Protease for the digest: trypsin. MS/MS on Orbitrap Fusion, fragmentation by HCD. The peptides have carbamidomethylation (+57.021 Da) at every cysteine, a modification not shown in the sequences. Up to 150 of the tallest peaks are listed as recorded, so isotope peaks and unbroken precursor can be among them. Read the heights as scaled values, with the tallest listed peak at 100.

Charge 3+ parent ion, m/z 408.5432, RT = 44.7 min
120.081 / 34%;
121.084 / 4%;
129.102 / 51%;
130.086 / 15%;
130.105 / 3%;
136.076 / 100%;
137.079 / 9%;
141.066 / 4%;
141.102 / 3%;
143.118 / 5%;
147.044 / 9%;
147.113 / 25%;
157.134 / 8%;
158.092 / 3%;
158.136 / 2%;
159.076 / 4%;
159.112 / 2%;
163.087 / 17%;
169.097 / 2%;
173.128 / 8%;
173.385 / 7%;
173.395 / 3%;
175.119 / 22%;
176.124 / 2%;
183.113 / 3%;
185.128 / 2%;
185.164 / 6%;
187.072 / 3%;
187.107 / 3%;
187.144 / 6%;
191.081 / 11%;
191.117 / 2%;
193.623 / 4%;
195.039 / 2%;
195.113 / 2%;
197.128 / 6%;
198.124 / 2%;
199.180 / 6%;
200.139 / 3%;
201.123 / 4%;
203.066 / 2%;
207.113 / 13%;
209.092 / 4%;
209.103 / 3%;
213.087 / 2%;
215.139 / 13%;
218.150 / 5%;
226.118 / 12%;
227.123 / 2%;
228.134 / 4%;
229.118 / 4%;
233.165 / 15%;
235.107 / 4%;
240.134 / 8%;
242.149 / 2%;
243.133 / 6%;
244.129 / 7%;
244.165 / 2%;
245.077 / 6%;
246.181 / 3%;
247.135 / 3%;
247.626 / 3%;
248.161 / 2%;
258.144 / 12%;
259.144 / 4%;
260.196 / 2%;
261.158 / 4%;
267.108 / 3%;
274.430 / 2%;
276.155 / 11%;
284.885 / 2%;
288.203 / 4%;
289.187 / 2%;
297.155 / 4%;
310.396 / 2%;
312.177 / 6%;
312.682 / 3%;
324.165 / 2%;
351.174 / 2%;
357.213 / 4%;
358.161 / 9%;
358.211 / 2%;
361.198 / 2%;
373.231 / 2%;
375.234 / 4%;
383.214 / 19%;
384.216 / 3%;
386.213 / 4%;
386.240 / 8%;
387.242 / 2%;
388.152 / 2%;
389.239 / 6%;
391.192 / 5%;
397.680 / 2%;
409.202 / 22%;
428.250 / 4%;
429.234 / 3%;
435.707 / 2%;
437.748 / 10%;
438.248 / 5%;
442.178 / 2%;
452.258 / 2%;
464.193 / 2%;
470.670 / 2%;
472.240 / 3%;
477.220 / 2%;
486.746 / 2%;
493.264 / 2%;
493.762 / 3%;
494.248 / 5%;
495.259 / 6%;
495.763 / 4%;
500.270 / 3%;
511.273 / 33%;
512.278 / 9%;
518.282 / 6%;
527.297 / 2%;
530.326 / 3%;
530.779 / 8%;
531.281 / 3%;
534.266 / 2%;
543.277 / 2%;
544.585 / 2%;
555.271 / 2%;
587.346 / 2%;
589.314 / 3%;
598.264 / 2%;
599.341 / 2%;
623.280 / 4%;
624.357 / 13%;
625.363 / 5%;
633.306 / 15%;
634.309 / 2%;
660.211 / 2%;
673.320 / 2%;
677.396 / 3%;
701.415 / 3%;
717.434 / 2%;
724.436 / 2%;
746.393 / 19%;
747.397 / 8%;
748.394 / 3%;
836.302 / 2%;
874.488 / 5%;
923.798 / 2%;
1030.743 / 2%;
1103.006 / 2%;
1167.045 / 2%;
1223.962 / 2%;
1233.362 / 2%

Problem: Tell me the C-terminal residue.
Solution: K, lysine.

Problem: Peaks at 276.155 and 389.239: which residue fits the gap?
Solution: The match is leucine or isoleucine (L/I): gap 113.084, residue mass 113.084.

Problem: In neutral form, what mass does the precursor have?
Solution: The value is 1222.608 Da, the product of (m/z − 1.00728) and 3.

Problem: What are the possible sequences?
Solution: YADKIDELEK
Estimated probability: 0.99

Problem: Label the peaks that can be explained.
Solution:
ion	m/z
y1-H2O	129.102
y1-NH3	130.086
y1-H2O isotope	130.105
Y immonium	136.076
Y immonium isotope	137.079
y1	147.113
a2	207.113
b2	235.107
y2-H2O	258.144
y2	276.155
internal-DKI	357.213
internal-IDE	358.161
y3	389.239
internal-ADKI	428.250
y7-NH3(2+)	429.234
y7(2+)	437.748
y7(2+) isotope	438.248
internal-DKID	472.240
y8-NH3(2+)	486.746
y8(2+)	495.259
y8(2+) isotope	495.763
y4-H2O	500.270
y4	518.282
y9(2+)	530.779
y9(2+) isotope	531.281
y5	633.306
y5 isotope	634.309
y6	746.393
y6 isotope	747.397
y6 2nd isotope	748.394
y7	874.488

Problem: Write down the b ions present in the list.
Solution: b2.

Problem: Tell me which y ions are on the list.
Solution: y1, y2, y3, y4, y5, y6, y7, y8 and y9.

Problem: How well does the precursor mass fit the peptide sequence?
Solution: With a calculated m/z of 408.5433, the error comes to -0.3 ppm.

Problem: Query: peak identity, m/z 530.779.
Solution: The annotation at m/z 530.779 is y9(2+), which stands for the last 9 residues (ADKIDELEK), charge 2+.